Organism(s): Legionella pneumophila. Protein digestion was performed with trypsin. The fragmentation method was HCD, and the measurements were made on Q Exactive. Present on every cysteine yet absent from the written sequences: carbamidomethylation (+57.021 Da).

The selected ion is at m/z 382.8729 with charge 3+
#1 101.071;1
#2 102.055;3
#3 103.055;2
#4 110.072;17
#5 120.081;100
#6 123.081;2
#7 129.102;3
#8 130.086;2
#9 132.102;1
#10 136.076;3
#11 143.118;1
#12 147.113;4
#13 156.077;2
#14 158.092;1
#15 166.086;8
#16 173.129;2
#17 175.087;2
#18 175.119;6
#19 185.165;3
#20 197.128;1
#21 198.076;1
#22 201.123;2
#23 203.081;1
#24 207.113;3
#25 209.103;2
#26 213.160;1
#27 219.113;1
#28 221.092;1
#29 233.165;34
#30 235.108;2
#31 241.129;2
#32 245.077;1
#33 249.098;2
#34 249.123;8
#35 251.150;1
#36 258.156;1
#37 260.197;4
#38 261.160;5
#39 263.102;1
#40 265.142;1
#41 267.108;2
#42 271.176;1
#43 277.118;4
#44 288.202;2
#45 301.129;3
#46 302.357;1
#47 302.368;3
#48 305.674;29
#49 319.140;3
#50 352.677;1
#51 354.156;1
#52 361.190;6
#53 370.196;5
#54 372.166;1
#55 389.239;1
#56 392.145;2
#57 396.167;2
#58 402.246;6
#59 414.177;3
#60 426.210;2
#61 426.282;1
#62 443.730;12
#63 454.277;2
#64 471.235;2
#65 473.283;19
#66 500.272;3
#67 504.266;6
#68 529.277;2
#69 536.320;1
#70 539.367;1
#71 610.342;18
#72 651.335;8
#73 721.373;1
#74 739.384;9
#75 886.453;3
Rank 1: FIFEHANIR, 99%
Mods: none | Elemental formula: C54H79N15O13 | Cleavages seen: 8 of 8 | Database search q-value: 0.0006 | Precursor neutral mass: 1145.597 Da
Marked peaks: y1 175.119; y2 288.202; y3 402.246; y4 473.283; y5 610.342; y5++ 305.674; y6 739.384; y6++ 370.196; y7 886.453; y7++ 443.730; y8++ 500.272; b2 261.160; y1-NH3 158.092; y2-NH3 271.176; y6-H2O 721.373; y6-H2O++ 361.190; a2 233.165; int(HA) 209.103; int(EH-H2O) 249.098; int(FE-CO) 249.123; int(EH) 267.108; int(FE) 277.118; int(FEH-H2O) 396.167; int(FEH) 414.177; Imm-E 102.055; Imm-H 110.072; Imm-F 120.081